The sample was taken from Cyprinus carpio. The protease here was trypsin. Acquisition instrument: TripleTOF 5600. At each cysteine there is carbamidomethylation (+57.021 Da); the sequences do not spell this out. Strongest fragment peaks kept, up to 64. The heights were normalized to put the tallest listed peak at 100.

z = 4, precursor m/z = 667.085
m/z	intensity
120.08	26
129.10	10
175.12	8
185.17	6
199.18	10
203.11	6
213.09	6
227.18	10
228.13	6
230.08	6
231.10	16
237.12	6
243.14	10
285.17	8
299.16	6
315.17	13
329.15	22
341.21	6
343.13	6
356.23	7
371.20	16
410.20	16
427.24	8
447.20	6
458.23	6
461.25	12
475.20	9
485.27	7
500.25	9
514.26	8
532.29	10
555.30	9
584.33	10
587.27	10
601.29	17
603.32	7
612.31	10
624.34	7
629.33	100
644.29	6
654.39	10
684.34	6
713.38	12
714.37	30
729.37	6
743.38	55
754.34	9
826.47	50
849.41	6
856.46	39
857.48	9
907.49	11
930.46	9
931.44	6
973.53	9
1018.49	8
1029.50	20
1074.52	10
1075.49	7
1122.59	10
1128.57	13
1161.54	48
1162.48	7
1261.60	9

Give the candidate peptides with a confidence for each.
KQVEVELFTETTVSGSSEITESHK, probability 99%

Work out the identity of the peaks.
- b_7, 826.47
- y_11, 1161.54
- y_6, 714.37
- b_2-18^2, 120.08
- y_5, 601.29
- y_3, 371.20
- b_6, 713.38
- b_5, 584.33
- y_1-18, 129.10
- y_10, 1074.52
- b_4^2, 243.14
- b_8, 973.53
- y_4, 500.25
- y_8, 930.46
- b_3, 356.23
- b_4, 485.27

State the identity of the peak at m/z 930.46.
The signal at m/z 930.46 corresponds to y_8, namely the last 8 residues (SEITESHK), charge 1+.

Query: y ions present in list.
y3, y4, y5, y6, y8, y10 and y11.